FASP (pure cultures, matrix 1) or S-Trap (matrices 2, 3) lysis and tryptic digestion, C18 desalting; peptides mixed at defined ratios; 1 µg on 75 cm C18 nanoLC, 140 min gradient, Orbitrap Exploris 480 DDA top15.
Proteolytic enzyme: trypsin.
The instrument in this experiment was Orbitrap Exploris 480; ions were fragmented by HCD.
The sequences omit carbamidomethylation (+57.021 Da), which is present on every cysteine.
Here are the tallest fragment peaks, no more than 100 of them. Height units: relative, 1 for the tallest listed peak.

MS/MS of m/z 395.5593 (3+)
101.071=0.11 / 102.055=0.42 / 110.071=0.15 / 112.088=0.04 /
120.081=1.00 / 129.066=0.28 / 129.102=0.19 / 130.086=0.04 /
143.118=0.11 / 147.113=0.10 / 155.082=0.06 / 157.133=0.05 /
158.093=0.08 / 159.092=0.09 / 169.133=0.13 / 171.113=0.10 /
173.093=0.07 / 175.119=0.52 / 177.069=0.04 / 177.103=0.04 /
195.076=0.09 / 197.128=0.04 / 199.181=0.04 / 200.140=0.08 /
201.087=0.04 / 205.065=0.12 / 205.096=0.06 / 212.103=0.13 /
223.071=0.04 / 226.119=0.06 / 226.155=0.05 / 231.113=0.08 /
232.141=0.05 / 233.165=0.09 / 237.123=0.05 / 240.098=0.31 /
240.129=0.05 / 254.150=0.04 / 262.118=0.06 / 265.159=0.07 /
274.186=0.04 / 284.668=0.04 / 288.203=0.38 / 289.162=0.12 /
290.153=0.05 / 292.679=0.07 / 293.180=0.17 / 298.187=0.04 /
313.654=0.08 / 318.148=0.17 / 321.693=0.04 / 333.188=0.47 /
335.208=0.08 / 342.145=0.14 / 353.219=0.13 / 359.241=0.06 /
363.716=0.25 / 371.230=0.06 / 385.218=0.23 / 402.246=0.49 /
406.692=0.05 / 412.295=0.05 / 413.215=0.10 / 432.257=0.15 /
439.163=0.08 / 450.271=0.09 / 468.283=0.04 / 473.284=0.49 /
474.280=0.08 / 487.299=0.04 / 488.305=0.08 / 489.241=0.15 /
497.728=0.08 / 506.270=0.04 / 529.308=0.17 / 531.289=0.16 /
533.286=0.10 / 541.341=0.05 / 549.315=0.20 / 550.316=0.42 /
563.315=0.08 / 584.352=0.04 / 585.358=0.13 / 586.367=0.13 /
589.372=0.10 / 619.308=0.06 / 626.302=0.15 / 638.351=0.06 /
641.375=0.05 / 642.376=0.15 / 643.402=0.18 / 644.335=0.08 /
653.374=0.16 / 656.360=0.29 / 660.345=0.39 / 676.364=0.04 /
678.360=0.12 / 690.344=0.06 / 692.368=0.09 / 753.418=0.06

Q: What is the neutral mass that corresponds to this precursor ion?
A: 1183.656 Da, i.e. (m/z − 1.00728) × 3.

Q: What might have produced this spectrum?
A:
* KLAVEDPVTGR, 99%

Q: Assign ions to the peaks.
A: 175.119 y1 | 232.141 y2 | 333.188 y3 | 432.257 y4 | 529.308 y5 | 265.159 y5(2+) | 644.335 y6 | 412.295 b4 | 541.341 b5 | 656.360 b6 | 753.418 b7 | 158.093 y1-NH3 | 638.351 b6-H2O | 102.055 imm. E | 112.088 imm. R-NH3